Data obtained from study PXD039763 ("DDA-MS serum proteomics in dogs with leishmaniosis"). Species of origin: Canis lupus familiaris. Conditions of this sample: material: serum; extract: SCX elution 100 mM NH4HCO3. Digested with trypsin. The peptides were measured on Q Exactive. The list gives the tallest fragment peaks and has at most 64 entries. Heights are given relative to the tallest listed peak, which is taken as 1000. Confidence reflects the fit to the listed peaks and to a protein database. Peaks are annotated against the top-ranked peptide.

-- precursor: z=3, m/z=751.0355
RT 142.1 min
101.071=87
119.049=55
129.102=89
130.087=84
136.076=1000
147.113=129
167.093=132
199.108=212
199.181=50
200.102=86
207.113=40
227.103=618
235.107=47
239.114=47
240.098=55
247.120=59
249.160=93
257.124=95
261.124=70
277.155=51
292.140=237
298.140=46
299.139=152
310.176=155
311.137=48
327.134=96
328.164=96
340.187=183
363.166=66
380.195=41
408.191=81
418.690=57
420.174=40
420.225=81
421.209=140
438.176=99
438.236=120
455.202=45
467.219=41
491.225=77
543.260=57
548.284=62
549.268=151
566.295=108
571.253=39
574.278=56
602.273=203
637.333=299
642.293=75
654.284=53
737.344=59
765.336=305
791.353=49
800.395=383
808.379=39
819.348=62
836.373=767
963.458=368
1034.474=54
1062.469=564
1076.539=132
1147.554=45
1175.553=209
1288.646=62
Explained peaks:
147.113: y1
310.176: y2
438.236: y3
566.295: y4
637.333: y5
800.395: y6
963.458: y7
1076.539: y8
292.140: b2
455.202: b3
602.273: b4
765.336: b5
836.373: b6
418.690: b6(2+)
467.219: b7(2+)
1062.469: b8
1175.553: b9
1288.646: b10
129.102: y1-H2O
130.087: y1-NH3
420.225: y3-H2O
421.209: y3-NH3
548.284: y4-H2O
549.268: y4-NH3
167.093: a1
574.278: a4
737.344: a5
808.379: a6
1034.474: a8
1147.554: a9
199.108: internal PE-CO
200.102: internal AQ
207.113: internal YA-CO
227.103: internal PE
235.107: internal YA
249.160: internal LY-CO
257.124: internal QQ
261.124: internal PY
277.155: internal LY
298.140: internal APE
299.139: internal YY-CO
311.137: internal YF
327.134: internal YY
328.164: internal AQQ
340.187: internal PEL
363.166: internal YAQ
408.191: internal PYF
491.225: internal YAQQ
571.253: internal PYFY
642.293: internal PYFYA
101.071: imm(Q)
136.076: imm(Y)
Match: H[+57.0215]PYFYAPELLYYAQQYK
How sure: 70%
Measured neutral mass: 2250.085 Da